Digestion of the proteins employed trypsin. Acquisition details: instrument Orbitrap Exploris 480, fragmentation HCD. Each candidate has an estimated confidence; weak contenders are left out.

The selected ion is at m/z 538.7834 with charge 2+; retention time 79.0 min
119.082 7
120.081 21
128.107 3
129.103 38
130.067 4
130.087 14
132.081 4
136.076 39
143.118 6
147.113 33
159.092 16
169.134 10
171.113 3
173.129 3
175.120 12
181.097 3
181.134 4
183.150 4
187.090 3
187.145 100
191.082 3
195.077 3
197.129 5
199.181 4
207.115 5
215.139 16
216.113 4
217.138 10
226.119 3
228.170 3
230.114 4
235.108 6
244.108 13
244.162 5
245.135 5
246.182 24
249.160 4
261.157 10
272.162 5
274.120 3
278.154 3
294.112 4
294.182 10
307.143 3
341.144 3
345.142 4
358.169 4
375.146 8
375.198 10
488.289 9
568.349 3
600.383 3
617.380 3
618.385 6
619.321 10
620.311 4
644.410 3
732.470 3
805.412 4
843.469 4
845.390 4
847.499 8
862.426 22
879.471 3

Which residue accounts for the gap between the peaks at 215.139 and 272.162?
Measured gap 57.023 versus residue mass 57.021: a match to glycine (G).

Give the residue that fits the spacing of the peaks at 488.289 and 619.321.
The gap is 131.032, which matches methionine (M), residue mass 131.040.

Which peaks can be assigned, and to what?
y1 147.113
y2 261.157
y3 375.198
y4 488.289
y5 619.321
y6 805.412
y7 862.426
b2 215.139
b3 272.162
y1-H2O 129.103
y1-NH3 130.087
y3-NH3 358.169
y7-NH3 845.390
b2-H2O 197.129
a2 187.145
a3 244.162
LG-CO internal 143.118
LG internal 171.113
GW-CO internal 216.113
ML-CO internal 217.138
GW internal 244.108
ML internal 245.135
imm W 159.092

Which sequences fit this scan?
1) TLGWMLNNK [0.99]

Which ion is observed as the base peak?
At m/z 187.145 the ion is a2, which denotes the first 2 residues (TL), charge 1+, minus CO.

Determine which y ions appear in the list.
y1, y2, y3, y4, y5, y6 and y7.

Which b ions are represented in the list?
b2 and b3.